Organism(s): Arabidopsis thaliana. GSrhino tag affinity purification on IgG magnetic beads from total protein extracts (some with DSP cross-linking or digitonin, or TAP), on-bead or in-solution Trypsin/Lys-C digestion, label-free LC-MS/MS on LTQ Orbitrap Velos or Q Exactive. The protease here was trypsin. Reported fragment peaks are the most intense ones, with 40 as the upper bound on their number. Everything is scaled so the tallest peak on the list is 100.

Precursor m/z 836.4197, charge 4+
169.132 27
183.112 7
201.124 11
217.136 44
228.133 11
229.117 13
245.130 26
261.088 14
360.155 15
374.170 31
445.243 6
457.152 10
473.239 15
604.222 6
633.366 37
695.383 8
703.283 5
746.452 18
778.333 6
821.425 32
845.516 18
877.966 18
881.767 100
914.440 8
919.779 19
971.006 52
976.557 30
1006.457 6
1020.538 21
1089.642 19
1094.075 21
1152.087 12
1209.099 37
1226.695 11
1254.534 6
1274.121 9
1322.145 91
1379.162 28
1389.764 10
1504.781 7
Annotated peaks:
633.366	y5
746.452	y6
845.516	y7
976.557	y8
1089.642	y9
1226.695	y10
1389.764	y11
695.383	y11^2
1504.781	y12
821.425	y13^2
877.966	y14^2
971.006	y15^2
1020.538	y16^2
1094.075	y17^2
1209.099	y19^2
1322.145	y21^2
881.767	y21^3
1379.162	y22^2
919.779	y22^3
245.130	b2
374.170	b3
473.239	b4
217.136	a2
445.243	a4
201.124	internal EV-CO
228.133	internal IN
229.117	internal EV
261.088	internal ME
360.155	internal MEV
457.152	internal PEDD
604.222	internal PEDDF
703.283	internal PEDDFV
Rank 1: IMEVINPEDDFVWIHDYHLMVLPTFLR [99%]
Modified residues: none; Chemical formula: C157H232N36O41S2; Monoisotopic mass: 3341.6617 Da; Error: -3.6 ppm; Bond coverage: 19 of 26; Stretches of unproven order: I1-M2, P7-E8, P23-R27